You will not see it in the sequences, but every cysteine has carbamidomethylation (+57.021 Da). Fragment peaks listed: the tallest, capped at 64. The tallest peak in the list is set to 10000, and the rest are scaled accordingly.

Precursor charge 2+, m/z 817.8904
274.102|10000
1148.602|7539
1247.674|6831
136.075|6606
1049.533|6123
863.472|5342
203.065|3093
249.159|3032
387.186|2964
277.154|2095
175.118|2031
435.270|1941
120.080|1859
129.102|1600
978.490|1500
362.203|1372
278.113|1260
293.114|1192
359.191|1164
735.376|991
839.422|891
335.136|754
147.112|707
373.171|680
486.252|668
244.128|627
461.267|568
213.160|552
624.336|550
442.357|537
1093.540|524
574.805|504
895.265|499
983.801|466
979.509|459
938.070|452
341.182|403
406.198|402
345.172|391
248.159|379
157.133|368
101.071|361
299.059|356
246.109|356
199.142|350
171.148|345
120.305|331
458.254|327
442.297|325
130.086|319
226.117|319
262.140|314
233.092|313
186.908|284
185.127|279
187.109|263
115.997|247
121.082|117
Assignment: IYEFNEGTGYVNTK 0.99
Modified residues: none
Calculated monoisotopic mass: 1633.7624 Da
Cleavages seen: 8 of 13
Observed mass: 1633.766 Da
Annotation: 147.112 is y1; 248.159 is y2; 362.203 is y3; 461.267 is y4; 624.336 is y5; 839.422 is y8; 277.154 is b2; 406.198 is b3; 129.102 is y1-H2O; 130.086 is y1-NH3; 345.172 is y3-NH3; 249.159 is a2; 120.080 is imm(F); 136.075 is imm(Y); 121.082 is imm(F) isotope
Likely also present: SDAIVVADKQGDLFR/2 at m/z 817.43, with 175.118 is y1; 203.065 is b2; 274.102 is b3; 387.186 is b4; 435.270 is y3; 486.252 is b5; 735.376 is y6; 863.472 is y7; 1049.533 is y9; 1148.602 is y10; 1247.674 is y11

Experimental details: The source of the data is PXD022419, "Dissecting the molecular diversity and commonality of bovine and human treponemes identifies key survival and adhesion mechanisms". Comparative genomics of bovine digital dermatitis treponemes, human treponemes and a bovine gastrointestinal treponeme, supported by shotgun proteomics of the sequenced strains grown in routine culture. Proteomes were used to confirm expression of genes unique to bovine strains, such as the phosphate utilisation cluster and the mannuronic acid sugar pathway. Experimental condition: material: cell pellet. Digestion enzyme: trypsin. The spectra were recorded on Q Exactive.